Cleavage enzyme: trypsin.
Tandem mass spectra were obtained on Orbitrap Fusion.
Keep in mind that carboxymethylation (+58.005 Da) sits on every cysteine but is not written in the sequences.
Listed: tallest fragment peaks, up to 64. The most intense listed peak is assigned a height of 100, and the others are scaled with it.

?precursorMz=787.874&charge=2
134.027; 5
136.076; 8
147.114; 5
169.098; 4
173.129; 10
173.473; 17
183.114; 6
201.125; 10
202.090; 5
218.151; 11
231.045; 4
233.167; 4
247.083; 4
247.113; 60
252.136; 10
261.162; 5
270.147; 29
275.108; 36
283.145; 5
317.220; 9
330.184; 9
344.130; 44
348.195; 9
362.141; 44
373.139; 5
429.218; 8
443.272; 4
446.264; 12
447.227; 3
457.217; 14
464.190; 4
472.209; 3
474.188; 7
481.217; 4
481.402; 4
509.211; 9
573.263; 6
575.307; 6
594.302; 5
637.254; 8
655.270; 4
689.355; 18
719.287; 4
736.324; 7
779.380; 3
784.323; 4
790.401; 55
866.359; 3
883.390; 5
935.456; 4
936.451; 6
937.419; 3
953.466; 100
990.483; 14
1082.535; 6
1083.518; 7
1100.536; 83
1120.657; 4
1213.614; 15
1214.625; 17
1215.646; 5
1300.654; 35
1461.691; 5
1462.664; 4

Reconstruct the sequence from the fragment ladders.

The precursor at m/z 787.874, charge 2+, has a neutral mass of 1573.733 Da.

y series from the C-terminal end, starting value H2O + H+ (19.018):
y1 147.114: +128.096 = K
y2 218.151: +71.037 = A
y3 317.220: +99.069 = V
y4 446.264: +129.044 = E
y5 575.307: +129.043 = E
y6 689.355: +114.048 = N
y7 790.401: +101.046 = T
y8 953.466: +163.065 = Y
y9 1100.536: +147.070 = F
y10 1213.614: +113.078 = L/I
y11 1300.654: +87.040 = S
MH+ minus the last y ion: 274.09 = possibly C(+58.01) + L/I

b ions in order from the N-terminus, measured from a proton (1.007):
b2 275.108: +274.101 = possibly C(+58.01) + L/I, or H + H
b3 362.141: +87.033 = S

Putting the steps together: <gap 274.101>SLFYTNEEVAK. This is not a full sequence. Mass does not tell L from I, so L stands for either.

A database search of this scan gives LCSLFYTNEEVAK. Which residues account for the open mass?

- LC(+58.01): calculated 274.099, observed 274.101
The whole peptide comes to 1573.733 Da, against 1573.733 measured.

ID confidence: secure, 99%
Peak labels: y1 147.114; y2 218.151; y3 317.220; y4 446.264; y5 575.307; y6 689.355; y7 790.401; y8 953.466; y9 1100.536; y10 1213.614; y11 1300.654; b2 275.108; b3 362.141; y2-NH3 201.125; y8-H2O 935.456; y9-H2O 1082.535; y9-NH3 1083.518; b3-H2O 344.130; b4-H2O 457.217; a2 247.113; internal LF-CO 233.167; internal LF 261.162; internal SLF-H2O 330.184; internal SLF 348.195; internal NEE 373.139; internal NEEV 472.209; internal TNEE 474.188; internal CSLF 509.211; imm(Y) 136.076; y10 isotope 1214.625